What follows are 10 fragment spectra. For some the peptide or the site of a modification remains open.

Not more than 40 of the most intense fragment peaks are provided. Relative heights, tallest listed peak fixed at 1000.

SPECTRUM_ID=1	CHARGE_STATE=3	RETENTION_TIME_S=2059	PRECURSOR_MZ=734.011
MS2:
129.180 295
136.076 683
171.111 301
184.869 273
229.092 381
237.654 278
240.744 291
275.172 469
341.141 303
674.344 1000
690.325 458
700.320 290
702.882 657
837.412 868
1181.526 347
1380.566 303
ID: NNGYAISTPTSEQYGGDGIAGK (0.90)
Mods: none | Monoisotopic mass: 2199.0080 Da | Measured neutral mass: 2199.011 Da
Peak annotations: 136.076 imm. Y; 171.111 int GI; 229.092 b2; 275.172 y3; 674.344 y8; 690.325 y14++; 837.412 y9; 1181.526 y12

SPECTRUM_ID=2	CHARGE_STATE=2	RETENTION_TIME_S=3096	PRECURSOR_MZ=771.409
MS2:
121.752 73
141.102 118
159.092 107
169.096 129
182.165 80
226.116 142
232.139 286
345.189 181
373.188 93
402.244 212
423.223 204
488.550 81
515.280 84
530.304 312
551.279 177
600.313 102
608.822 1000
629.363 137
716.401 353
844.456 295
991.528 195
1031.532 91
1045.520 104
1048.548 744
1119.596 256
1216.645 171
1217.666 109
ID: [-17.0265]-QTLPAGFQSVQGLGR (0.99)
Mods: cyclisation to pyroglutamate on the N-terminus | Monoisotopic mass: 1540.7998 Da | Measured neutral mass: 1540.803 Da
Peak annotations: 141.102 int PA-CO; 169.096 int PA; 226.116 int PAG; 232.139 y2; 373.188 int PAGF; 402.244 y4; 423.223 b4; 530.304 y5; 551.279 b6; 600.313 y12-NH3++; 608.822 y12++; 716.401 y7; 844.456 y8; 991.528 y9; 1048.548 y10; 1216.645 y12

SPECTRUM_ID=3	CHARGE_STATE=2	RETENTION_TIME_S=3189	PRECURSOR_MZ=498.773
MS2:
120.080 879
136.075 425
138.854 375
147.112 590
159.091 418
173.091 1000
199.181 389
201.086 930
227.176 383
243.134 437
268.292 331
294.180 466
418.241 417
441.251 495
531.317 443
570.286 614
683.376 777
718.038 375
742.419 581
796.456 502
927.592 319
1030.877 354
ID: AEILEFFK (0.99)
Mods: none | Monoisotopic mass: 995.5328 Da | Measured neutral mass: 995.531 Da
Peak annotations: 120.080 imm. F; 147.112 y1; 173.091 a2; 199.181 int IL-CO; 201.086 b2; 227.176 int IL; 243.134 int EI; 294.180 y2; 441.251 y3; 570.286 y4; 683.376 y5; 796.456 y6

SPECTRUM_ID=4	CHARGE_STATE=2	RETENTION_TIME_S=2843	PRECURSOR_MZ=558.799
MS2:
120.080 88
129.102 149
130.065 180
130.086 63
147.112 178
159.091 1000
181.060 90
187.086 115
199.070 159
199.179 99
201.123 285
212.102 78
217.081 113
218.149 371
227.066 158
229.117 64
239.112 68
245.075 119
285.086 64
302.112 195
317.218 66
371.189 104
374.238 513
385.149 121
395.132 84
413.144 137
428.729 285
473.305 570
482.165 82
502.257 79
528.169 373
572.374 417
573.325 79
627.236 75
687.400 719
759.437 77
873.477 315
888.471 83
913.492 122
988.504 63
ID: DIESVILDGR (0.65); alternatively DLDRAATGVAK (0.15)
Another sequence also explains some of the peaks.
Measured neutral mass: 1115.583 Da
Peak annotations, assuming the first: 201.123 a2; 229.117 b2; 573.325 y5; 759.437 y7; 888.471 y8

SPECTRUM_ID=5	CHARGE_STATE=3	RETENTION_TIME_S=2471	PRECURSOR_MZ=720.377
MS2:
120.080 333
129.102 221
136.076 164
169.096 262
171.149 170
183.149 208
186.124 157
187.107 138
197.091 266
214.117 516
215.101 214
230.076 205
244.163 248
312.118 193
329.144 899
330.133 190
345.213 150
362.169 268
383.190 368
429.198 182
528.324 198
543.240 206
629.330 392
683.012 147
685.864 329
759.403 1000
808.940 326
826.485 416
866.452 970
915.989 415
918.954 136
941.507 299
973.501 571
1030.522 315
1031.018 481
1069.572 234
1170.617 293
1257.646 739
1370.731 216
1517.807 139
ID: VNDVDVFLSTQDGQIQRPK (0.99)
Mods: none | Monoisotopic mass: 2158.1018 Da | Measured neutral mass: 2158.109 Da
Peak annotations: 120.080 imm. F; 129.102 y1-H2O; 186.124 a2; 187.107 int DV-CO; 197.091 b2-NH3; 214.117 b2; 215.101 int DV; 230.076 int ND; 244.163 y2; 312.118 b3-NH3; 329.144 b3; 362.169 int DVF; 429.198 int DVDV; 528.324 y4; 543.240 b5; 629.330 y11++; 685.864 y12++; 759.403 y13++; 808.940 y14++; 826.485 y7; 866.452 y15++; 915.989 y16++; 941.507 y8; 973.501 y17++; 1030.522 y18++; 1031.018 y18++ 13C; 1069.572 y9; 1170.617 y10; 1257.646 y11; 1370.731 y12; 1517.807 y13

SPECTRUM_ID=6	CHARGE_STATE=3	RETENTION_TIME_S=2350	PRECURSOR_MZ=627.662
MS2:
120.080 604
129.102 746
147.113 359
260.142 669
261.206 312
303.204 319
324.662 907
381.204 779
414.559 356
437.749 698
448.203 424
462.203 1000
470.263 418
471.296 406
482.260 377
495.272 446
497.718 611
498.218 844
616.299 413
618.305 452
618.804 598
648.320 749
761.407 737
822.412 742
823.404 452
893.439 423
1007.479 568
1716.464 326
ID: RHPQELLNAGENLFSR (0.90)
Mods: none | Monoisotopic mass: 1879.9653 Da | Measured neutral mass: 1879.964 Da
Peak annotations: 120.080 imm. F; 260.142 b4++; 324.662 b5++; 381.204 b6++; 437.749 b7++; 648.320 b5; 761.407 b6; 822.412 y7; 893.439 y8; 1007.479 y9

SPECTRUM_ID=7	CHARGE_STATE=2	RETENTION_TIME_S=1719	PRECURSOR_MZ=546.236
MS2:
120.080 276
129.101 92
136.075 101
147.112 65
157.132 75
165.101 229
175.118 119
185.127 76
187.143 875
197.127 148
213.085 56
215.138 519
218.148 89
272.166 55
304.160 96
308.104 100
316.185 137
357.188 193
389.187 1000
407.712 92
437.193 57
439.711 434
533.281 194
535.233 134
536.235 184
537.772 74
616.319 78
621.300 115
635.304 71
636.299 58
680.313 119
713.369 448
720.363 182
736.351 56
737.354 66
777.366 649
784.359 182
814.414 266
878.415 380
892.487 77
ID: FC[+57.0215]YAIM[+15.9949]DR (0.90)
Mods: carbamidomethylation on C2 and oxidation on M6 | Monoisotopic mass: 1090.4576 Da | Measured neutral mass: 1090.457 Da
Peak annotations: 120.080 imm. F; 136.075 imm. Y; 175.118 y1; 308.104 b2; 621.300 y5; 720.363 y6-CH4SO; 784.359 y6

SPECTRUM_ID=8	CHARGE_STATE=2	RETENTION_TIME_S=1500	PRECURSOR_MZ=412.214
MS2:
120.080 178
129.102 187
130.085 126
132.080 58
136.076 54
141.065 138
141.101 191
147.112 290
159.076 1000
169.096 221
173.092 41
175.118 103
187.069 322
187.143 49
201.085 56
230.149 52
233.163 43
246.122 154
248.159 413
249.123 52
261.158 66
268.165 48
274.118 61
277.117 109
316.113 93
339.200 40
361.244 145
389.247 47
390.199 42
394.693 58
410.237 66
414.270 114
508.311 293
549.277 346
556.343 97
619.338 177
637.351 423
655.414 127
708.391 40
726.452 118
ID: DAEFLTK (0.99)
Mods: none | Monoisotopic mass: 822.4123 Da | Measured neutral mass: 822.413 Da
Peak annotations: 120.080 imm. F; 129.102 y1-H2O; 130.085 y1-NH3; 147.112 y1; 159.076 a2; 173.092 int AE-CO; 187.069 b2; 201.085 int AE; 230.149 y2-H2O; 233.163 int FL-CO; 248.159 y2; 249.123 int EF-CO; 261.158 int FL; 277.117 int EF; 316.113 b3; 361.244 y3; 390.199 int EFL; 508.311 y4; 619.338 y5-H2O; 637.351 y5; 708.391 y6

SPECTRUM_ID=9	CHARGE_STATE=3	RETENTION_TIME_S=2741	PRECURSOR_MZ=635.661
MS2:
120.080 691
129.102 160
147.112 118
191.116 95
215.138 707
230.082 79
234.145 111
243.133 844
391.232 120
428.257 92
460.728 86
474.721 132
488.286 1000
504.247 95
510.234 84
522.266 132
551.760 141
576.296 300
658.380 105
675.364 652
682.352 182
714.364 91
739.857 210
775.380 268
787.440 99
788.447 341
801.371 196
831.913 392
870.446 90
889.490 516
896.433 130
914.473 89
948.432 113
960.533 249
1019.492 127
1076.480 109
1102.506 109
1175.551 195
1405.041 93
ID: IELADGFDEKEAVPPFK (0.99)
Mods: none | Monoisotopic mass: 1903.9567 Da | Measured neutral mass: 1903.961 Da
Peak annotations: 120.080 imm. F; 129.102 y1-H2O; 147.112 y1; 215.138 a2; 243.133 b2; 391.232 y3; 488.286 y4; 658.380 y6; 682.352 y12++; 739.857 y13++; 775.380 y14++; 787.440 y7; 831.913 y15++; 896.433 y16++

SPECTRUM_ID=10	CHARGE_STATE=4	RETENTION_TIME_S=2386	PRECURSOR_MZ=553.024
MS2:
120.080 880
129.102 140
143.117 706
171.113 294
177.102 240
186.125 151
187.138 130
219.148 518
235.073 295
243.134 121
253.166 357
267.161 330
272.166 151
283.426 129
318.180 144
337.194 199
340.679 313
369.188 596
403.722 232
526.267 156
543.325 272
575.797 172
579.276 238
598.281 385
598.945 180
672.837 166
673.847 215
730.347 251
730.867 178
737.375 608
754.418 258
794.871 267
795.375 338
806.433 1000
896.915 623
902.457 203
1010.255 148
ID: AVFVGFEDGHVAAYNVSDRR (0.90)
Mods: none | Monoisotopic mass: 2208.0712 Da | Measured neutral mass: 2208.067 Da
Peak annotations: 120.080 imm. F; 143.117 a2; 171.113 b2; 318.180 b3; 526.267 y9++; 575.797 y10++; 579.276 y15+++; 598.281 y16+++; 672.837 y12++; 730.347 y13++; 794.871 y14++; 795.375 y14++ 13C; 896.915 y16++

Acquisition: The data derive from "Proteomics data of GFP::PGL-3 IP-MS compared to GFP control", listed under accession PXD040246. Origin (species): Caenorhabditis elegans. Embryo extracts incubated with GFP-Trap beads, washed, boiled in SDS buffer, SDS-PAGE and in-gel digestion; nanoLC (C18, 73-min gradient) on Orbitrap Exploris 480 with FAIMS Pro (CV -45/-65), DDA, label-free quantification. The sample: material: embryos; treatment: heat stress (26 °C); extract: GFP-Trap immunoprecipitation. The proteins had been digested by trypsin. Fragmentation: HCD; instrument: Orbitrap Exploris 480.